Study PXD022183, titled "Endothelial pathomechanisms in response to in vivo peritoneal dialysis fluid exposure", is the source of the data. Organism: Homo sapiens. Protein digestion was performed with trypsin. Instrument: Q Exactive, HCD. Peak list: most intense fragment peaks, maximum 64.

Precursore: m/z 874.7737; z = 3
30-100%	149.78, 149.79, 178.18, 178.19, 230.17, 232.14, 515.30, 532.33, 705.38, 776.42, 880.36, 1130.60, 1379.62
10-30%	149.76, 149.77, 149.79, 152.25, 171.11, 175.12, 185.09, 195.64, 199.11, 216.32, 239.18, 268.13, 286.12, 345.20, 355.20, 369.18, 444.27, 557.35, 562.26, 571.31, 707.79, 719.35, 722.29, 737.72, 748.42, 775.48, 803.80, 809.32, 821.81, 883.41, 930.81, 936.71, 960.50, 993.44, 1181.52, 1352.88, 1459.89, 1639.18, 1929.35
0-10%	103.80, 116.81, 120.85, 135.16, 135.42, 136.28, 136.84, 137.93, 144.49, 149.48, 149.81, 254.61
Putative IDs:
* [TMT6plex]-DVAW[Trp->Kynurenin]APSIGLPTSTIASC[Carbamidomethyl]SQDGR (confidence 90%)
PTMs: a TMT 6/10/11-plex tag on the N-terminus, oxidation to kynurenine on W4 and carbamidomethylation on C18 | Calculated monoisotopic mass: 2621.2958 Da | Mass error: +1.3 ppm | Bond coverage: 16 of 22 | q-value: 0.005 | Taxon: Homo sapiens | Observed mass: 2621.299 Da | Residues the ladder does not order: P6-S7, I8-G9, P11-T12, S13-T14, S19-D21
Annotation: y13 1379.62 | b4 705.38 | b5 776.42 | y2 232.14 | y8 880.36 | b3 515.30 | intact tag 230.17 | b9 1130.60 | y7 809.32 | b1 345.20 | internal VA 171.11 | y9 993.44 | internal PT 199.11 | internal PS 185.09 | internal PSIG 355.20 | a5 748.42 | y11 1181.52 | b2 444.27 | y1 175.12 | b7 960.50 | y5 562.26 | y6 722.29 | internal PTSTIA 571.31